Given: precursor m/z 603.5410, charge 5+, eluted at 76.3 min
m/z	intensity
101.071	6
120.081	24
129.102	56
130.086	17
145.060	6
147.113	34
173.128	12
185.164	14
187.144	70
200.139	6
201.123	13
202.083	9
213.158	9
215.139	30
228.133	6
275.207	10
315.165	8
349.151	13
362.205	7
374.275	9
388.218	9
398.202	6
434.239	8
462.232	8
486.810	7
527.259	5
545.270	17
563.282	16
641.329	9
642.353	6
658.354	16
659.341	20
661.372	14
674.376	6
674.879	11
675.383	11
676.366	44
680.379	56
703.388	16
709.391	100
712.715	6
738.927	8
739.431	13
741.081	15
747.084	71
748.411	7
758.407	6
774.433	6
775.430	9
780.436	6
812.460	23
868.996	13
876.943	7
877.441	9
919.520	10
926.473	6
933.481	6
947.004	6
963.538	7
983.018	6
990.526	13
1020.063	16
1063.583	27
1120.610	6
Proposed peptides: {"TLFSNIVLSGGSTLFKGFGDRLLSEVKK": 0.99}
Chemical formula: C138H225N35O40; Calculated monoisotopic mass: 3012.6648 Da; Mass error: +1.3 ppm; Share of listed intensity explained: 83%; Backbone bonds with an ion: 17 of 27; Protein match: Alpha-centractin (ACTR1A, P61163); Species: Homo sapiens
Fragment matches: 709.391 is y20+++, 747.084 is y21+++, 187.144 is a2+, 129.102 is y1-H2O+, 680.379 is y19+++, 676.366 is b6+, 147.113 is y1+, 215.139 is b2+, 1063.583 is y20++, 120.081 is immonium F, 812.460 is y14++, 659.341 is b6-NH3+, 130.086 is y1-NH3+, 545.270 is b5-H2O+, 563.282 is b5+, 658.354 is b6-H2O+, 1020.063 is y19++, 661.372 is y18+++, 185.164 is IV-CO internal, 349.151 is FSN internal, 868.996 is y15++, 201.123 is LS internal, 739.431 is y13++ M+1, 173.128 is LS-CO internal, 675.383 is y12++ M+1, 674.879 is y12++, 275.207 is y2+, 919.520 is y16++, 202.083 is SN internal, 775.430 is b7+, 213.158 is IV internal, 374.275 is y3+, 738.927 is y13++, 462.232 is LFSN internal, 315.165 is SNI internal, 486.810 is y8++, 362.205 is b3+, 145.060 is SG internal, 200.139 is NI-CO internal, 228.133 is NI internal, 758.407 is b7-NH3+

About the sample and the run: The sample derives from Homo sapiens. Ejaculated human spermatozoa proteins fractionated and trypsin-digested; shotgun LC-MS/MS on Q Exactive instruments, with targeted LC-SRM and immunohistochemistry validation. Experimental condition: material: ejaculated spermatozoa. The sample was digested using trypsin. Acquired with HCD fragmentation.